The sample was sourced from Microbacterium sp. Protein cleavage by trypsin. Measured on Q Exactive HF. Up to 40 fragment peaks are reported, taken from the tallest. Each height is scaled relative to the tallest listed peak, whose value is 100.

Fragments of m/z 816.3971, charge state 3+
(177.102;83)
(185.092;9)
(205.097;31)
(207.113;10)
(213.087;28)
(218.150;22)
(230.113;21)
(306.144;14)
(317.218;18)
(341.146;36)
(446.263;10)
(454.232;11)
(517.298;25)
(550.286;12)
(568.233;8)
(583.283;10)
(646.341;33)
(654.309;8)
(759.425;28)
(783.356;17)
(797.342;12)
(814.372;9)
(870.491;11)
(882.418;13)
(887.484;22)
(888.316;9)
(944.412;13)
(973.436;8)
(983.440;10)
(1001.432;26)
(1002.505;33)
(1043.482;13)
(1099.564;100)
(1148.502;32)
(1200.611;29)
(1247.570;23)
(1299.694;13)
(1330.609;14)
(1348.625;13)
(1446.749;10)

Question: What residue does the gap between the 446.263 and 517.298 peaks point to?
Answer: The peaks are 71.035 apart, matching alanine (A) with residue mass 71.037.

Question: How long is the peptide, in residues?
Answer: 22 amino acid residues.

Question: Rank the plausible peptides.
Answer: GFTQDDSHLFVTPDQLEAEVAK
Match probability: 99%

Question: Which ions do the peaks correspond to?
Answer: 218.15 = y2, 317.22 = y3, 446.26 = y4, 517.30 = y5, 646.34 = y6, 759.43 = y7, 887.48 = y8, 1002.51 = y9, 1099.56 = y10, 550.29 = y10^2, 1200.61 = y11, 1446.75 = y13, 205.10 = b2, 306.14 = b3, 1001.43 = b9, 1148.50 = b10, 1247.57 = b11, 1348.63 = b12, 1330.61 = b12-18, 177.10 = a2, 973.44 = a9, 185.09 = internal PD-28, 213.09 = internal PD, 230.11 = internal TQ, 341.15 = internal PDQ, 454.23 = internal PDQL, 654.31 = internal PDQLEA

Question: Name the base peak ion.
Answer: The peak at m/z 1099.564 is the ion y10, which here means the last 10 residues (PDQLEAEVAK), charge 1+.